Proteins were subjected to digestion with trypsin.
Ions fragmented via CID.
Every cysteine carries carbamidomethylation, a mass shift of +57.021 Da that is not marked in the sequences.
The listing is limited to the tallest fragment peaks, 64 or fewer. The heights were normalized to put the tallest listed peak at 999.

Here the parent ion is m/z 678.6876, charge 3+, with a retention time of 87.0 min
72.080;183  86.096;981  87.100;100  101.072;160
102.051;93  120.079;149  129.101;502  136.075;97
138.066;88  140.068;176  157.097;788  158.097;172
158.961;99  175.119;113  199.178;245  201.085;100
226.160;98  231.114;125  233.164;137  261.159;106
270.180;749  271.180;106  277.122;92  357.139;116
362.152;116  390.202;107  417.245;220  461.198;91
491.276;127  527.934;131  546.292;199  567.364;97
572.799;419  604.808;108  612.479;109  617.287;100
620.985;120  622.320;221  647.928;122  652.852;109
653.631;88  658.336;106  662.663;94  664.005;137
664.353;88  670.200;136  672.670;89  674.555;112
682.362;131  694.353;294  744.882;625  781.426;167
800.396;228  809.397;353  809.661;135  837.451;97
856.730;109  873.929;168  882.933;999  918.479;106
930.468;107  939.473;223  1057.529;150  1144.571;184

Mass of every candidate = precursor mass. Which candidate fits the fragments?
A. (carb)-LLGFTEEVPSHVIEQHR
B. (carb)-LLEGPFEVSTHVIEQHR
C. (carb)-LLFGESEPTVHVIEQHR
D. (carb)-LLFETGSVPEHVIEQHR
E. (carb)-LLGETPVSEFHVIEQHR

D = (carb)-LLFETGSVPEHVIEQHR.

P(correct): 85%
Matched peaks:
882.933: y15^2
86.096: immonium L/I
157.097: b1
270.180: b2
744.882: y13^2
129.101: a1
572.799: y9^2
809.397: y14^2
694.353: y12^2
800.396: y14-18^2
939.473: y16^2
622.320: y10^2
417.245: b3
546.292: b4
1144.571: y9
72.080: immonium V
873.929: y15-18^2
781.426: y6
101.072: immonium Q
120.079: immonium F
233.164: int(LF-28)
682.362: y5
175.119: y1
930.468: b16^2
390.202: int(LFE)
918.479: y7
261.159: int(LF)
87.100: immonium L/I isotope
672.670: parent-18^3
664.353: y5-18